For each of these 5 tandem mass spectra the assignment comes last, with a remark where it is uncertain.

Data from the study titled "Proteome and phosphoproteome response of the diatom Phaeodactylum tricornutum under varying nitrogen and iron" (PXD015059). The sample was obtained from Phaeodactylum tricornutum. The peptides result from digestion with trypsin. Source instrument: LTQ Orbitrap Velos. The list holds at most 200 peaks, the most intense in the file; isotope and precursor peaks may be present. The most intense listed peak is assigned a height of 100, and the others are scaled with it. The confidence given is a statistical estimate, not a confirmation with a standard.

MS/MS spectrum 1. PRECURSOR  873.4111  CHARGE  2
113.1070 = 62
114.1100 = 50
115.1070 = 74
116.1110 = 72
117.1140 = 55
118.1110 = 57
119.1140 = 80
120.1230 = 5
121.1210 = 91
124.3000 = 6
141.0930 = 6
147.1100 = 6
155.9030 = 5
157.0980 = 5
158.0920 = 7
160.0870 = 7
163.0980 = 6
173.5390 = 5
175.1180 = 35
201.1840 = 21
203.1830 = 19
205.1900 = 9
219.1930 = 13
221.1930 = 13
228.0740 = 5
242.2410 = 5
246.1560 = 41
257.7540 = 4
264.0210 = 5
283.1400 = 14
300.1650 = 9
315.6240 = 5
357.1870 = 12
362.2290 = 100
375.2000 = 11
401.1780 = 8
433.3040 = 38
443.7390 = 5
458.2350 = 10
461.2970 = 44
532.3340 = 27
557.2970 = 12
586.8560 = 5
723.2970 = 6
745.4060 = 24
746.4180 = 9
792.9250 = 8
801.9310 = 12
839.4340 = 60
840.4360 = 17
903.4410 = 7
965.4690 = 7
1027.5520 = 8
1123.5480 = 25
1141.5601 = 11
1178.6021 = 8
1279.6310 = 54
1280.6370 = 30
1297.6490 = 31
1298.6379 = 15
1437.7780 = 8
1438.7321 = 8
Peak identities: 175.1180 y1, 246.1560 y2, 375.2000 y3, 903.4410 y8, 362.2290 b1, 461.2970 b2, 532.3340 b3, 158.0920 y1-NH3, 357.1870 y3-H2O, 458.2350 y4-CH4SO, 557.2970 y5-CH4SO, 839.4340 y8-CH4SO, 745.4060 b6-H3PO4, 1027.5520 b9-H3PO4, 433.3040 a2, 283.1400 int PAN, 113.1070 reporter ion, 114.1100 reporter ion, 115.1070 reporter ion, 116.1110 reporter ion, 117.1140 reporter ion, 118.1110 reporter ion, 119.1140 reporter ion, 121.1210 reporter ion, 840.4360 y8-CH4SO isotope
First choice: (+304.21)-GVASGS(+79.97)PANVM(+15.99)EAR
Confidence: moderate
Close rivals: (+304.21)-GVAS(+79.97)GSPANVM(+15.99)EAR, very weak

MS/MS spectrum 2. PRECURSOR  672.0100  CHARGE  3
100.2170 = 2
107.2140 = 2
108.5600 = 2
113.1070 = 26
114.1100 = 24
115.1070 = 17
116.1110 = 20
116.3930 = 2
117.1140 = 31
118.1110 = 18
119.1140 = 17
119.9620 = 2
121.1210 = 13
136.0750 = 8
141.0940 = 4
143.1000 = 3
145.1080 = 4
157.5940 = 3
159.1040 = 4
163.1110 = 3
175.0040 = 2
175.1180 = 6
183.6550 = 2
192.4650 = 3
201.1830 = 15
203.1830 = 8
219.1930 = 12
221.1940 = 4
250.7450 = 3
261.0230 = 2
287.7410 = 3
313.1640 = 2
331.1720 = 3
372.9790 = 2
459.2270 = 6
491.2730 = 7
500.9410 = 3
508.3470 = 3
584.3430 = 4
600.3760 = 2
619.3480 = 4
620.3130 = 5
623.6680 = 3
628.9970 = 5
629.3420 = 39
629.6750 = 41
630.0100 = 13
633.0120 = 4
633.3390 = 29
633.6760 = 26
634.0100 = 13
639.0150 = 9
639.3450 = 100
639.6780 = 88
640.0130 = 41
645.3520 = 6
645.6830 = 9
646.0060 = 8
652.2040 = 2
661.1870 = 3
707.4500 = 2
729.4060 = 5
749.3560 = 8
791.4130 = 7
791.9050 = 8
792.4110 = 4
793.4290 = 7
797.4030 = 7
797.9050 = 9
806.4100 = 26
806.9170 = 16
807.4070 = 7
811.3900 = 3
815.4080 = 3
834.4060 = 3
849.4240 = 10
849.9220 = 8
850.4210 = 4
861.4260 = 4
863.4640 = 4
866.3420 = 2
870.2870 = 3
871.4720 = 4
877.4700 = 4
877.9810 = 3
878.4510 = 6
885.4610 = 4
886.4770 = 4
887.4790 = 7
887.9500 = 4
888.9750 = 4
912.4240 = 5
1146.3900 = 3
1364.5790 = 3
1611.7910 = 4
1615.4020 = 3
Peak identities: 175.1180 y1, 633.3390 y7++, 491.2730 b2, 620.3130 b3, 749.3560 b4, 912.4240 b5, 729.4060 b7++, 793.4290 b8++, 331.1720 y3-H3PO4, 459.2270 y4-H3PO4, 584.3430 y7-H3PO4++, 871.4720 b10-H3PO4++, 639.3450 prec-H3PO4+++, 136.0750 immonium Y, 113.1070 reporter ion, 114.1100 reporter ion, 115.1070 reporter ion, 116.1110 reporter ion, 117.1140 reporter ion, 118.1110 reporter ion, 119.1140 reporter ion, 121.1210 reporter ion, 639.6780 prec-H3PO4+++ isotope, 640.0130 prec-H3PO4+++ 2nd isotope
First choice: (+304.21)-GEEEYLK(+304.21)QSS(+79.97)R
Confidence: moderate
Close rivals: (+304.21)-GEEEYLK(+304.21)QS(+79.97)SR, very weak

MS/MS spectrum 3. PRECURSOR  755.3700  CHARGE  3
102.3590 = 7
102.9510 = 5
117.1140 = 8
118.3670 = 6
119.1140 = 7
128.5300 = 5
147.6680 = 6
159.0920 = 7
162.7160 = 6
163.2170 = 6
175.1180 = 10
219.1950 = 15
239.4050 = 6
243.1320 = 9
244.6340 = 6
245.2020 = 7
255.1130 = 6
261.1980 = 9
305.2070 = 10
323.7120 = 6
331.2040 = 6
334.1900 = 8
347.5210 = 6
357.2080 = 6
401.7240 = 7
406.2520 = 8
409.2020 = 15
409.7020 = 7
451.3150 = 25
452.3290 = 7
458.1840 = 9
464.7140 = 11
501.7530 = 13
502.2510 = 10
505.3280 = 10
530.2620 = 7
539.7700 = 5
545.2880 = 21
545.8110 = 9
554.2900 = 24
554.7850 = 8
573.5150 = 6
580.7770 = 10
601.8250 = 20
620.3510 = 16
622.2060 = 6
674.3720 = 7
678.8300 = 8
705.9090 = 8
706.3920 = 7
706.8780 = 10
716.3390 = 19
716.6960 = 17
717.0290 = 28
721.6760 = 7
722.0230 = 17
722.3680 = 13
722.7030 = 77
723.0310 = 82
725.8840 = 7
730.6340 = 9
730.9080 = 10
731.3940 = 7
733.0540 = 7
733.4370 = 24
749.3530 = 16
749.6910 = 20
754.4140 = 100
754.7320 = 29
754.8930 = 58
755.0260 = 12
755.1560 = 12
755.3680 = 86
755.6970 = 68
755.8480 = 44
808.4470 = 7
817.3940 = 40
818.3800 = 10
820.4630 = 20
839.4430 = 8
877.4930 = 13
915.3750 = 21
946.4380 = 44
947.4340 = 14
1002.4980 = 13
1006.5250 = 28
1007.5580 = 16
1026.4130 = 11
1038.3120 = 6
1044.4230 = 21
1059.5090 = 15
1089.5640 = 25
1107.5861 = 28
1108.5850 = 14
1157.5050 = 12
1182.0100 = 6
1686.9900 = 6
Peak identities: 175.1180 y1, 915.3750 y7, 458.1840 y7++, 1044.4230 y8, 1157.5050 y9, 406.2520 b1, 505.3280 b2, 620.3510 b3, 733.4370 b4, 820.4630 b5, 877.4930 b6, 1006.5250 b7, 1107.5861 b8, 716.3390 y6-H3PO4, 817.3940 y7-H3PO4, 409.2020 y7-H3PO4++, 946.4380 y8-H3PO4, 1026.4130 y8-H2O, 1059.5090 y9-H3PO4, 530.2620 y9-H3PO4++, 580.7770 y10-H3PO4++, 1089.5640 b8-H2O, 722.7030 prec-H3PO4+++, 749.3530 prec-H2O+++, 243.1320 int LE, 117.1140 reporter ion, 119.1140 reporter ion, 409.7020 y7-H3PO4++ isotope, 723.0310 prec-H3PO4+++ isotope, 749.6910 prec-H2O+++ isotope, 947.4340 y8-H3PO4 isotope, 1108.5850 b8 isotope
First choice: (+304.21)-TVDLSGETLETYS(+79.97)THAR
Confidence: weak
Close rivals: (+304.21)-TVDLSGETLETYST(+79.97)HAR, very weak

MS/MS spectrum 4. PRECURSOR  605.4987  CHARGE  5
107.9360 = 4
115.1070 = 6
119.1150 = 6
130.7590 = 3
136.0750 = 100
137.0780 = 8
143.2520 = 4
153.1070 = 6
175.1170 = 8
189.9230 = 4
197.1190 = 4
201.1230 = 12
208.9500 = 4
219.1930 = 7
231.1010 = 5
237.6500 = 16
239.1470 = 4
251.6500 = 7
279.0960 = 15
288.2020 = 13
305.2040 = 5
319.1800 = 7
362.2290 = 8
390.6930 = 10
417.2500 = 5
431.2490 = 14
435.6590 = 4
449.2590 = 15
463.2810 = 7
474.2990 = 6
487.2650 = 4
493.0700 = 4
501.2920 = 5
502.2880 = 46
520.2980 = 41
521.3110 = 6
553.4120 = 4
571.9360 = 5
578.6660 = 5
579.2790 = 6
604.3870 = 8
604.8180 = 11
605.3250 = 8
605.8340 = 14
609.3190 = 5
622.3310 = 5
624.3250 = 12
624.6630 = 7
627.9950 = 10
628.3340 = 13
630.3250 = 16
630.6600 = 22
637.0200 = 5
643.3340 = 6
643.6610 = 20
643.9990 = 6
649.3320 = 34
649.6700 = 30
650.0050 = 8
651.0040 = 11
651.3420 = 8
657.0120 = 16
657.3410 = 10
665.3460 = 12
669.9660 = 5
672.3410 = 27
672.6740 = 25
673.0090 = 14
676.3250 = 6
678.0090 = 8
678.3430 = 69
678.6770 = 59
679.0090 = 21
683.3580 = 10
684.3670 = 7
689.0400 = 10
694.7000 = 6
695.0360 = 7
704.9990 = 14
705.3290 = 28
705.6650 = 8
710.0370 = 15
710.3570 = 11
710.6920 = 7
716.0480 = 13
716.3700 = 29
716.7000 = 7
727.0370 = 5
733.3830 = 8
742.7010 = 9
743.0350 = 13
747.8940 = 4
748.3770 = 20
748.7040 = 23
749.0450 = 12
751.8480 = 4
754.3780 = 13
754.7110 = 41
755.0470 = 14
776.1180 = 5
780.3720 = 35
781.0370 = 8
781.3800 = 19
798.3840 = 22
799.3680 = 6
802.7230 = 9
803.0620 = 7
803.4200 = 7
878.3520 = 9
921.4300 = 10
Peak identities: 175.1170 y1, 288.2020 y2, 921.4300 y7, 579.2790 y9++, 630.3250 y13+++, 649.3320 y14+++, 678.3430 y15+++, 716.0480 y16+++, 754.3780 y17+++, 362.2290 b1, 878.3520 b5, 431.2490 b2-H3PO4, 502.2880 b3-H3PO4, 665.3460 b4-H3PO4, 780.3720 b5-H3PO4, 136.0750 immonium Y, 115.1070 reporter ion, 119.1150 reporter ion, 137.0780 immonium Y isotope, 630.6600 y13+++ isotope, 649.6700 y14+++ isotope, 650.0050 y14+++ 2nd isotope, 678.6770 y15+++ isotope, 679.0090 y15+++ 2nd isotope, 781.3800 b5-H3PO4 isotope
First choice: (+304.21)-GS(+79.97)AYDLSGPSK(+304.21)DHVDELM(+15.99)EIR
Confidence: weak
Close rivals: (+304.21)-GSAYDLS(+79.97)GPSK(+304.21)DHVDELM(+15.99)EIR, very weak; (+304.21)-GSAYDLSGPS(+79.97)K(+304.21)DHVDELM(+15.99)EIR, very weak

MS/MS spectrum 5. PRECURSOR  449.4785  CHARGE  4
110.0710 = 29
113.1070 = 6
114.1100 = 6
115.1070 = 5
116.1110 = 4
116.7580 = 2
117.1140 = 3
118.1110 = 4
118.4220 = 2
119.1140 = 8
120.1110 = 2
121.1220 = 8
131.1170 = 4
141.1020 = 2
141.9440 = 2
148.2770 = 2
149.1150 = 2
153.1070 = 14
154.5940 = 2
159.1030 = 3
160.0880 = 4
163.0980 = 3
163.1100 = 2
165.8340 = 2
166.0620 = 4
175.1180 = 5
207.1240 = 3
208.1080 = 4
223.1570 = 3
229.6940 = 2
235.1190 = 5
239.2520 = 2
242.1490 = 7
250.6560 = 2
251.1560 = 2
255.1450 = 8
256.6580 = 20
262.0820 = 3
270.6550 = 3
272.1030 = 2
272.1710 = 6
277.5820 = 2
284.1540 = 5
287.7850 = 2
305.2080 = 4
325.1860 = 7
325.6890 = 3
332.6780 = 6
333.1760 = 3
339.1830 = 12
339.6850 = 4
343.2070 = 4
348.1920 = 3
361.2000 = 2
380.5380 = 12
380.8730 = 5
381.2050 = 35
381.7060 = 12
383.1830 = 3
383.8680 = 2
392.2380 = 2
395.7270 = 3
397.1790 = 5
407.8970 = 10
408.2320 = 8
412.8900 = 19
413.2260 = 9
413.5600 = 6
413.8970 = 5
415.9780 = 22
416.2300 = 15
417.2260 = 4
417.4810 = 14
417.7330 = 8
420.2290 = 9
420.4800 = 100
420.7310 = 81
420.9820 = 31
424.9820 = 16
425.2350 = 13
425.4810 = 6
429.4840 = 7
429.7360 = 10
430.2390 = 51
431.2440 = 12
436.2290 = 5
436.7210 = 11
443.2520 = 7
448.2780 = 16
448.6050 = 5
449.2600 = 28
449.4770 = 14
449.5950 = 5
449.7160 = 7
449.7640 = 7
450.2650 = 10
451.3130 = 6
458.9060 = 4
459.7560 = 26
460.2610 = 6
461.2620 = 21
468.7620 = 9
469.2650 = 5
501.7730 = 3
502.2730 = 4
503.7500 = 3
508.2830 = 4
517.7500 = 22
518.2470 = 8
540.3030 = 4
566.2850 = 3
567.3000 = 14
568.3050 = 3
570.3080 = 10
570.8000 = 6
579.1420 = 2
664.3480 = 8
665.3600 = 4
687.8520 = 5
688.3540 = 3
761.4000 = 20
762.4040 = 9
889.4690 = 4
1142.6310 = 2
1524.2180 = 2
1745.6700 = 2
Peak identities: 175.1180 y1, 272.1710 y2, 343.2070 y3, 430.2390 y4, 567.3000 y5, 284.1540 y5++, 664.3480 y6, 332.6780 y6++, 761.4000 y7, 381.2050 y7++, 889.4690 y8, 501.7730 y9++, 570.3080 y10++, 380.5380 y10+++, 412.8900 y11+++, 392.2380 b1, 397.1790 b4++, 517.7500 b6++, 255.1450 y2-NH3, 436.2290 y8-H2O++, 436.7210 y8-NH3++, 461.2620 b2-H3PO4, 348.1920 b4-H3PO4++, 468.7620 b6-H3PO4++, 424.9820 prec-H3PO4++++, 449.4770 prec++++, 110.0710 immonium H, 113.1070 reporter ion, 114.1100 reporter ion, 115.1070 reporter ion, 116.1110 reporter ion, 117.1140 reporter ion, 118.1110 reporter ion, 119.1140 reporter ion, 120.1110 reporter ion, 121.1220 reporter ion, 380.8730 y10+++ isotope, 381.7060 y7++ isotope, 413.2260 y11+++ isotope, 413.5600 y11+++ 2nd isotope, 413.8970 y11+++ 3rd isotope, 425.2350 prec-H3PO4++++ isotope, 431.2440 y4 isotope, 469.2650 b6-H3PO4++ isotope, 502.2730 y9++ isotope, 518.2470 b6++ isotope, 568.3050 y5 isotope, 762.4040 y7 isotope
First choice: (+304.21)-SS(+79.97)PHLQPPHSAPR
Confidence: strong